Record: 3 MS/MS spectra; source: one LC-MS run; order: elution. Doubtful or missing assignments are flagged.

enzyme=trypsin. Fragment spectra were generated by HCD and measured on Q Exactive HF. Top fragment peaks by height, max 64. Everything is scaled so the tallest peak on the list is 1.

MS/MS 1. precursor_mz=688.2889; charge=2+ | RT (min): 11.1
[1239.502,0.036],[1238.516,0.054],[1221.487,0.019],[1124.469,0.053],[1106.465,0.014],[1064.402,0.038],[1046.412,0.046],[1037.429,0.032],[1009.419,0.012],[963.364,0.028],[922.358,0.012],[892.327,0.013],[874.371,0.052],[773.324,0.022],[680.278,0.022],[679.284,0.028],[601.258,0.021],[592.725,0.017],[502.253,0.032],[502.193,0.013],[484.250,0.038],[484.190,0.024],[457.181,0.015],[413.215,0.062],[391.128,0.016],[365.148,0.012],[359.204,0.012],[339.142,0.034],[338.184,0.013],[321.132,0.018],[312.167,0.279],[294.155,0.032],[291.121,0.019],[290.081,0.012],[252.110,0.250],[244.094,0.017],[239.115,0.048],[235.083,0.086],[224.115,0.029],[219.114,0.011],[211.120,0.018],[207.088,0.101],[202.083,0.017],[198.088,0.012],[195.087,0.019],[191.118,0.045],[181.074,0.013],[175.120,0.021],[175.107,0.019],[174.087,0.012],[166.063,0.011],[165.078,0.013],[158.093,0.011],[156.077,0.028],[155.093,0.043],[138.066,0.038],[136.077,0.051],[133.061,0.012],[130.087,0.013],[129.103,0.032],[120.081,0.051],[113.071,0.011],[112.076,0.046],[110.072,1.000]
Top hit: none found

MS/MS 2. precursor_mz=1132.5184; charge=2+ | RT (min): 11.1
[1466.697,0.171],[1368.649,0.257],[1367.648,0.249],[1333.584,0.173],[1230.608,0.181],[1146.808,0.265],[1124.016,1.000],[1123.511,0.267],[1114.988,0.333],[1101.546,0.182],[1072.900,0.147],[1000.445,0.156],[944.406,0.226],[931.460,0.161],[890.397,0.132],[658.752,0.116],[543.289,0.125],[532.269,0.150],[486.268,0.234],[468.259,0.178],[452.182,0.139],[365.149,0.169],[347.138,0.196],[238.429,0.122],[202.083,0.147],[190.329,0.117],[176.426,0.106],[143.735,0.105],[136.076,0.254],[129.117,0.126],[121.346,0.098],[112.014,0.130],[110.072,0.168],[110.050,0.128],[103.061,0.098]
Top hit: NSYSC(+57.02)SVVHEGLHNH(+57.02)HTTK (confidence 0.25) / NSYSC(+57.02)SVVHEGLH(+57.02)NHHTTK (confidence 0.25) / NSYSC(+57.02)SVVHEGLHNHH(+57.02)TTK (confidence 0.15)
Localization is not certain.
Fragment annotation, assuming the first:
110.07,imm H
136.08,imm Y
202.08,b2
347.14,b3-H2O
365.15,b3
452.18,b4
468.26,y4-H2O
486.27,y4
931.46,y7
1000.45,b17-NH3^2
1101.55,y9
1123.51,p-H2O^2
1124.02,p-NH3^2
1230.61,y10
1333.58,b12
1367.65,y11
1368.65,y11 13C
1466.70,y12

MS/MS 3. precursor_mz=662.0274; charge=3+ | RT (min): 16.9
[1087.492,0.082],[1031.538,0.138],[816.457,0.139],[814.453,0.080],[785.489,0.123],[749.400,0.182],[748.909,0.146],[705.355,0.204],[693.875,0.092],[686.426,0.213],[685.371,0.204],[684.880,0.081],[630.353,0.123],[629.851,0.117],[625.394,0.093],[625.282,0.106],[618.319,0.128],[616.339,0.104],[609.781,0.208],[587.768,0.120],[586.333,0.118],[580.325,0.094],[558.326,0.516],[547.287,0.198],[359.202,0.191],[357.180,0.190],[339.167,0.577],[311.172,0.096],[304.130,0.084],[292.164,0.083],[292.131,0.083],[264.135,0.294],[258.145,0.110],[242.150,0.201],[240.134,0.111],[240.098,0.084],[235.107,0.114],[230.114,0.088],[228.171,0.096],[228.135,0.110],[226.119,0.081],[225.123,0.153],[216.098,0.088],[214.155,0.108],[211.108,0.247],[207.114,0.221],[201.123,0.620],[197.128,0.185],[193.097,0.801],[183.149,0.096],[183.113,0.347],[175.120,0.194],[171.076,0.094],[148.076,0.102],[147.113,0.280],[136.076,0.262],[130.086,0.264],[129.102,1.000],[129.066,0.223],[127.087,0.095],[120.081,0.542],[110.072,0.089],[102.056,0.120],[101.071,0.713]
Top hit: unknown